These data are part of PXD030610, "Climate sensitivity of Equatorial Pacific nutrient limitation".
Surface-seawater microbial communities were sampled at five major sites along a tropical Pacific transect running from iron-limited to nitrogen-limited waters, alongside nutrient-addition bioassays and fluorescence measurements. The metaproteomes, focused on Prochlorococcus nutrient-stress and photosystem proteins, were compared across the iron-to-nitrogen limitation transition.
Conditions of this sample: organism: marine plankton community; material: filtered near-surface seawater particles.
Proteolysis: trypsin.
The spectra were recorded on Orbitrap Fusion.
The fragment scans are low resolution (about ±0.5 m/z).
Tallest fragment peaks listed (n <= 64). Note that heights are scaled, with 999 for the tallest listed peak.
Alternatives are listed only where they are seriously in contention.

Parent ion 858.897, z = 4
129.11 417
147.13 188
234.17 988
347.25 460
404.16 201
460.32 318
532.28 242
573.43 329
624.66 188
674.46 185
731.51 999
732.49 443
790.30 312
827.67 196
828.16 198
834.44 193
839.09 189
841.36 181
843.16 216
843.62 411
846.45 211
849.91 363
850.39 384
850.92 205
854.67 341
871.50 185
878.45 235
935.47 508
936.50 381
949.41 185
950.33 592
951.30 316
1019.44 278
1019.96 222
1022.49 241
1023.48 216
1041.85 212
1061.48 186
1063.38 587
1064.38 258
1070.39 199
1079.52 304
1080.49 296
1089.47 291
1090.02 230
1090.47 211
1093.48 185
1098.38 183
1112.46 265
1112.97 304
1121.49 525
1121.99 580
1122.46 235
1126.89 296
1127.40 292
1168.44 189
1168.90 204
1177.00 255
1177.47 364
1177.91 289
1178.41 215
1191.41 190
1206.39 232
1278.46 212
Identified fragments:
| m/z | ion |
|---|---|
| 147.13 | y1 +K |
| 234.17 | y2 +S |
| 347.25 | y3 +I |
| 460.32 | y4 +L |
| 573.43 | y5 +L |
| 674.46 | y6 +T |
| 731.51 | y7 +G |
| 878.45 | y8 +M[Oxidation] |
| 935.47 | y9 +G |
| 1022.49 | y10 +S |
| 1079.52 | y11 +G |
| 1019.44 | y21^2 |
| 1093.48 | y22^2 +F |
| 1121.99 | y23^2 +G |
| 790.30 | b7 |
| 950.33 | b8 +C[Carbamidomethyl] |
| 1063.38 | b9 +L |
| 532.28 | b9^2 |
| 1191.41 | b10 +Q |
| 624.66 | b11^2 +G |
| 1041.85 | b18^2 |
| 1070.39 | b19^2 +G |
| 1098.38 | b20^2 +G |
| 1126.89 | b21^2 +G |
| 1177.47 | b22^2 +T |
| 1206.39 | b23^2 +G |
| 1278.46 | b25^2 +SG |
| 129.11 | y1-H2O |
| 1089.47 | b20-H2O^2 |
| 854.67 | p-H2O^4 |
| 732.49 | y7+i |
| 936.50 | y9+i |
| 951.30 | b8+i |
| 1064.38 | b9+i |
ID: KEAEGC[Carbamidomethyl]DC[Carbamidomethyl]LQGFTM[Oxidation]THSLGGGTGSGM[Oxidation]GTLLISK, 98%
PTMs: carbamidomethylation on C6, carbamidomethylation on C8, oxidation on M14 and oxidation on M26
Calculated monoisotopic mass: 3431.5466 Da
Bonds covered: 21 of 32
Observed mass: 3431.559 Da
Order taken from the database: K1-D7, T13-L18